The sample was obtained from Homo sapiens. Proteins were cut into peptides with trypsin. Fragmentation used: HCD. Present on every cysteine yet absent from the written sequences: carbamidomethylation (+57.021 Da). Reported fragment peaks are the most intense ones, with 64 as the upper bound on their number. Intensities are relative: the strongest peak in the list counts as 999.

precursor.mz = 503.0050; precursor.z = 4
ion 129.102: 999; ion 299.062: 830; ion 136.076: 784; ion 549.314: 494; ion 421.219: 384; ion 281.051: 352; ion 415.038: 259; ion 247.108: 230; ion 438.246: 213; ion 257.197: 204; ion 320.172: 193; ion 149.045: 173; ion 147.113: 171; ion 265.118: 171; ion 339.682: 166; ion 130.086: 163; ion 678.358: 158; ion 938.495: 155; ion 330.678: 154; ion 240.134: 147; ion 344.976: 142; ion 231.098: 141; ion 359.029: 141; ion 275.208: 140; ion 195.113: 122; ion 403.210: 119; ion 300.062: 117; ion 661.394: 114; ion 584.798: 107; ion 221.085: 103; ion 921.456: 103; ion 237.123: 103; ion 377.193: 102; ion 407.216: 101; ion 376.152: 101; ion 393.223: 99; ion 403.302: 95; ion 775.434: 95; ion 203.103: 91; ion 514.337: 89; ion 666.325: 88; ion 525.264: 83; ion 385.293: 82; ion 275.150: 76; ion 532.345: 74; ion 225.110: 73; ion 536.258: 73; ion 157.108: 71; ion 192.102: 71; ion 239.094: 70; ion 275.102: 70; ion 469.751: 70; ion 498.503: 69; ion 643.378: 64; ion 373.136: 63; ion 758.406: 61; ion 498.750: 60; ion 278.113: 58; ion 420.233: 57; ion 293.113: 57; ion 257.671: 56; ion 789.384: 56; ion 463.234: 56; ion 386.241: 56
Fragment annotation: 147.113 y1, 275.208 y2, 403.302 y3, 532.345 y4, 661.394 y5, 775.434 y6, 938.495 y7, 469.751 y7++, 584.798 y9++, 666.325 y10++, 320.172 b2, 421.219 b3, 549.314 b4, 678.358 b5, 339.682 b5++, 536.258 b8++, 129.102 y1-H2O, 130.086 y1-NH3, 257.197 y2-H2O, 385.293 y3-H2O, 514.337 y4-H2O, 257.671 y4-H2O++, 643.378 y5-H2O, 758.406 y6-NH3, 525.264 y8-H2O++, 403.210 b3-H2O, 330.678 b5-H2O++, 393.223 a3, 498.503 parent-H2O++++, 498.750 parent-NH3++++, 203.103 internal TE-CO, 231.098 internal TE, 237.123 internal YT-CO, 247.108 internal YT-H2O, 265.118 internal YT, 275.102 internal EY-H2O, 278.113 internal YN, 293.113 internal EY, 373.136 internal NEE, 386.241 internal EKK, 136.076 Y immonium
Hits:
#1 RYTKEYTEYNEEKKK, probability 0.99
Modifications: none; Formula: C89H137N23O30; Theoretical neutral mass: 2007.9902 Da; Matched intensity: 65%; Protein match: STAM-binding protein (STAMBP, O95630); Protein's organism: Homo sapiens; Precursor neutral mass: 2007.991 Da